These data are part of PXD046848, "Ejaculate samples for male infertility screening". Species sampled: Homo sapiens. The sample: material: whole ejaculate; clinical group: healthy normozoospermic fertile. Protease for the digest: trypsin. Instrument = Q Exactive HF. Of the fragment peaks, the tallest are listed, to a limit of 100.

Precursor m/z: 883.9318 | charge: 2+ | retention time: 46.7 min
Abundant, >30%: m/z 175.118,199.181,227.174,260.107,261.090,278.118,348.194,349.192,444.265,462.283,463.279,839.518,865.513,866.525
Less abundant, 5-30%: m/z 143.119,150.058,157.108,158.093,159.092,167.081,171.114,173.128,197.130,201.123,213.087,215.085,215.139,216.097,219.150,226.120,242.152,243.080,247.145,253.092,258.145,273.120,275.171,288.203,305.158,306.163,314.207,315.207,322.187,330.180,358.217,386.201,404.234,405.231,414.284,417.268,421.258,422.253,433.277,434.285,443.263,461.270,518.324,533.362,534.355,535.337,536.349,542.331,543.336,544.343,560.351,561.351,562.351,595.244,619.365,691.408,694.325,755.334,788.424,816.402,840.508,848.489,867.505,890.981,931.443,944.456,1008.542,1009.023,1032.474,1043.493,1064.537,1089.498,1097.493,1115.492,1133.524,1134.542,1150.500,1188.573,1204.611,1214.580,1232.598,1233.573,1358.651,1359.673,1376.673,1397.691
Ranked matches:
1. LIMYSAHDTTVSGLQM | 99%
PTMs: none
Molecular formula: C76H123N19O25S2
Mass error: +6.3 ppm
Intensity explained: 23%
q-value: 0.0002
Species: Homo sapiens
Termini: one end was not made by the enzyme
Order taken from the database: Y4-H7, S12-G13
Fragment annotation: y1 at 150.058, y2 at 278.118, b2 at 227.174, b3 at 358.217, b7 at 816.402, b8 at 931.443, b9 at 1032.474, b10 at 1133.524, b11 at 1232.598, b13 at 1376.673, y2-H2O at 260.107, y2-NH3 at 261.090, b11-H2O at 1214.580, b13-H2O at 1358.651, a2 at 199.181